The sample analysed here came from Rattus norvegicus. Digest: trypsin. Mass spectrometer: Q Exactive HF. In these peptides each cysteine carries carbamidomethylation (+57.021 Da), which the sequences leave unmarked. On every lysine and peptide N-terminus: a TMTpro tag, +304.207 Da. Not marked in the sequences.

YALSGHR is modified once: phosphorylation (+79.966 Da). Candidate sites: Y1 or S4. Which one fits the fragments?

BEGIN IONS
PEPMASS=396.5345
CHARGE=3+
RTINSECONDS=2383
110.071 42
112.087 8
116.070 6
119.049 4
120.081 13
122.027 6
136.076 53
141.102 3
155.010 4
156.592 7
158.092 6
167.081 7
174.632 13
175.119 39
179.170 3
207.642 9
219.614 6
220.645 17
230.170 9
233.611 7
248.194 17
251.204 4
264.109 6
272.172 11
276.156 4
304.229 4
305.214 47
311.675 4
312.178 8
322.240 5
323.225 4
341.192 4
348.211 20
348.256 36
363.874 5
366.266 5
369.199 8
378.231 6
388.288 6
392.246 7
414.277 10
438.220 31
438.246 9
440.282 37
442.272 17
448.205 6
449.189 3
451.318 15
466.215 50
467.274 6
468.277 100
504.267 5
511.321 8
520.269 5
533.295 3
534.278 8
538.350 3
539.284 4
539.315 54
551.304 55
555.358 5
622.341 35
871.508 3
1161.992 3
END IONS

Placement on S4 fits b1+ at 468.277 and b2+ at 539.315; placement on Y1 does not. The modification lies on S4, hence YALS(ph)GHR.

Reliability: very high, 99%
Fragment assignments: 468.277 (b1+) | 551.304 (y5-H3PO4+) | 539.315 (b2+) | 136.076 (imm Y) | 305.214 (cleaved tag) | 110.071 (imm H) | 175.119 (y1+) | 440.282 (a1+) | 622.341 (y6-H3PO4+) | 438.220 (y4-H3PO4+) | 511.321 (a2+) | 112.087 (imm R-NH3) | 312.178 (y2+) | 369.199 (y3+) | 156.592 (y2++) | 219.614 (y4-H3PO4++) | 158.092 (y1-NH3+) | 363.874 (precursor-H3PO4+++) | 276.156 (y5-H3PO4++) | 311.675 (y6-H3PO4++)